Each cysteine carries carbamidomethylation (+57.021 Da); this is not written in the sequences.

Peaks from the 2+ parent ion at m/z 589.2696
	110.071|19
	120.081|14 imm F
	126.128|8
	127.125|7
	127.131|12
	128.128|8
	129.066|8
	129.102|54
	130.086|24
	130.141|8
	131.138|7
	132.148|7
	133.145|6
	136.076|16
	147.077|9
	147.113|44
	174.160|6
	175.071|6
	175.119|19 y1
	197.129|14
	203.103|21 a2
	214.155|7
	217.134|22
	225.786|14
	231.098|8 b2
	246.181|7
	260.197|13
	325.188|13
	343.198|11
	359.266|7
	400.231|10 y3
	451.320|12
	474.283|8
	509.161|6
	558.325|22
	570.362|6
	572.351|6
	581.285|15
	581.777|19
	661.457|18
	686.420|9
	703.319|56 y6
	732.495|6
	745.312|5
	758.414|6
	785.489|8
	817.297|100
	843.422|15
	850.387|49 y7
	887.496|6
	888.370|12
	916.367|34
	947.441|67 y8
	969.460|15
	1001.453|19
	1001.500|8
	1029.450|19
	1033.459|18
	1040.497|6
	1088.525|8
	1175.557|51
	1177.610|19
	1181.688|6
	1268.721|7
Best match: TEPFGMDQPR
Probability: 0.99
Mods: none; Molecular formula: C50H76N14O17S; Share of listed intensity explained: 22%; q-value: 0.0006; Protein: Glutamine rich 2 (Qrich2, A0A140LIY9); Location: 362-371; Residues the ladder does not order: T1-E2, G5-D7, Q8-P9

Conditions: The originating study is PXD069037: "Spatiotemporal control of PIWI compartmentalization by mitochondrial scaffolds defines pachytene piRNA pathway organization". Taxonomy: Mus musculus. Conditions of this sample: material: testis; genotype: wild type; time: adult; extract: immunoprecipitate. For digestion, trypsin was used. Acquired on Q Exactive. Processing: isotope clusters collapsed and converted to charge 1; other peaks left as measured.